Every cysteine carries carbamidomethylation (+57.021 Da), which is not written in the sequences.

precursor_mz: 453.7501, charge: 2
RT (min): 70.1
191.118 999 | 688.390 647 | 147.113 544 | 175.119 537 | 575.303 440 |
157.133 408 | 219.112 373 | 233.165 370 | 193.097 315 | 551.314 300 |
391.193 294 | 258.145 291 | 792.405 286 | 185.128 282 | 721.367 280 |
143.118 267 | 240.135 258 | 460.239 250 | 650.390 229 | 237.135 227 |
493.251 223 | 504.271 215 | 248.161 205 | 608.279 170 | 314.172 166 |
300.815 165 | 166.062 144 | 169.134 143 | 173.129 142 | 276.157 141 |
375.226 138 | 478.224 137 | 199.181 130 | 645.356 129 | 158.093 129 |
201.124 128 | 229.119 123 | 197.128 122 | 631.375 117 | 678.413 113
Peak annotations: y1 +K 147.113; y2 +E 276.157; y3 +V 375.226; y4 +E 504.271; y5 +A 575.303; y6 +L 688.390; b2 +AF 219.112; y2-18 258.145; a2 191.118; int(LAE) 314.172
Putative peptide: AFLAEVEK
Est. probability: 0.99
Elemental formula: C42H67N9O13
Calculated monoisotopic mass: 905.4858 Da
Share of listed intensity explained: 37%

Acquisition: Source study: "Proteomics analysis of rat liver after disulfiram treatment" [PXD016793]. The sample analysed here came from Rattus norvegicus. Experimental condition: strain: Sprague-Dawley; material: liver; treatment: disulfiram; dose: 100 mg/kg body weight; medium: standard diet; time: 12 weeks. Enzyme: trypsin. Peptides were fragmented with HCD and the spectra were recorded on Q Exactive.